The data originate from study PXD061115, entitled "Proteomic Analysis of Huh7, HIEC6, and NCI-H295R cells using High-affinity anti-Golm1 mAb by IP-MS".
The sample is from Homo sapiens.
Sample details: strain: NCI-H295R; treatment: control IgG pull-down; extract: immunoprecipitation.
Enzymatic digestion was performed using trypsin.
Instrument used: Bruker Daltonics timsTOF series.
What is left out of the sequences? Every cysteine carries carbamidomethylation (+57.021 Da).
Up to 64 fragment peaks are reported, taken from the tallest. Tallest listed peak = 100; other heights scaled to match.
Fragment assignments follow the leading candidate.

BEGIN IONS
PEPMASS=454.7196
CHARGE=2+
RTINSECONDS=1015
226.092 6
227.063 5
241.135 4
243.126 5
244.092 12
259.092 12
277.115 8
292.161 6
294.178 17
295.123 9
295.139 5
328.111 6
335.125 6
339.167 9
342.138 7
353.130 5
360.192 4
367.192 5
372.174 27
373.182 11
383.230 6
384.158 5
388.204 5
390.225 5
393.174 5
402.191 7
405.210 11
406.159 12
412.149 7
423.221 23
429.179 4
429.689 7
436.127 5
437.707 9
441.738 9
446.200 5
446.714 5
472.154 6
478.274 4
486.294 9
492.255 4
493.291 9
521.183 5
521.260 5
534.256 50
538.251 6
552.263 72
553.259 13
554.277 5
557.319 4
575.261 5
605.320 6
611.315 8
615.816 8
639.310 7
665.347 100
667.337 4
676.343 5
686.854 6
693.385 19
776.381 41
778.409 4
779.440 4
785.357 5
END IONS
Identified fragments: 665.347 -> y5, 552.263 -> y4, 534.256 -> y4-H2O, 776.381 -> y6-NH3, 372.174 -> int LEE, 423.221 -> y3, 294.178 -> y2, 259.092 -> int EE, 406.159 -> int EEF, 244.092 -> b2, 405.210 -> y3-H2O, 339.167 -> b3-H2O, 277.115 -> int EF, 227.063 -> b2-NH3, 388.204 -> y6-H2O²⁺
Proposed sequence: DQLEEFK (high, 90%); alternatively DQIEEFK (very low, 5%)
PTMs: none
Molecular formula: C40H61N9O15
Calculated mass: 907.4287 Da
Error: -4.5 ppm
Intensity explained: 57%
Backbone bonds with an ion: 4 of 6
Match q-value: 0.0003
Observed mass: 907.425 Da
Residues the ladder does not order: D1-Q2, F6-K7